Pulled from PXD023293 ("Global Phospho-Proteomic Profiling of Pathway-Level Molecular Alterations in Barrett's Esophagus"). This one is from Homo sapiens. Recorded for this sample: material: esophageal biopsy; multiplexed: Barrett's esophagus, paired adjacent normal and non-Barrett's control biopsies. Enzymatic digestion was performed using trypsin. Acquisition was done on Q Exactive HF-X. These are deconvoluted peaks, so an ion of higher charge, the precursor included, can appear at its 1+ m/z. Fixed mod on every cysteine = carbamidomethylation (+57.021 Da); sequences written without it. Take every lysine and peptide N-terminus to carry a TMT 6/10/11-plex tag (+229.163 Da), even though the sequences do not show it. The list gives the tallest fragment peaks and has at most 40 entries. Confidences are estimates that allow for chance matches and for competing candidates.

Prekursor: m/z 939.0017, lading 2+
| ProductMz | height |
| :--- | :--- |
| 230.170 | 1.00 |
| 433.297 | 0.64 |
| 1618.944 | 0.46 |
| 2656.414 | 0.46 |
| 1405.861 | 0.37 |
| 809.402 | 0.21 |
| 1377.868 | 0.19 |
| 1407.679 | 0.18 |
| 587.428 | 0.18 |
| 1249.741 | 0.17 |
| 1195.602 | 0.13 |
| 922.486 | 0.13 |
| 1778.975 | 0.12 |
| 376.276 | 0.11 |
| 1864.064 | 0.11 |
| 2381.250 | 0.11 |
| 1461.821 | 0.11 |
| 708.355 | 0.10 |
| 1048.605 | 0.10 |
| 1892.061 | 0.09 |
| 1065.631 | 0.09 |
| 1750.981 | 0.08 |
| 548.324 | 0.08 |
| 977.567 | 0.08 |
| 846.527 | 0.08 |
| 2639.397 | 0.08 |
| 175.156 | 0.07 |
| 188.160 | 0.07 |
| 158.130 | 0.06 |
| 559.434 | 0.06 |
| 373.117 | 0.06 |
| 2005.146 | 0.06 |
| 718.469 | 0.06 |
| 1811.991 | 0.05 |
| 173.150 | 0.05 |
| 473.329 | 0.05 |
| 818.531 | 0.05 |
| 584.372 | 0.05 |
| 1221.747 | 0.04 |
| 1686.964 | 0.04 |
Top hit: FEDTNLCAIHAK 30%; else none of these 70%
Interpreted peaks: 376.276 y1, 584.372 y3, 230.170 tag ion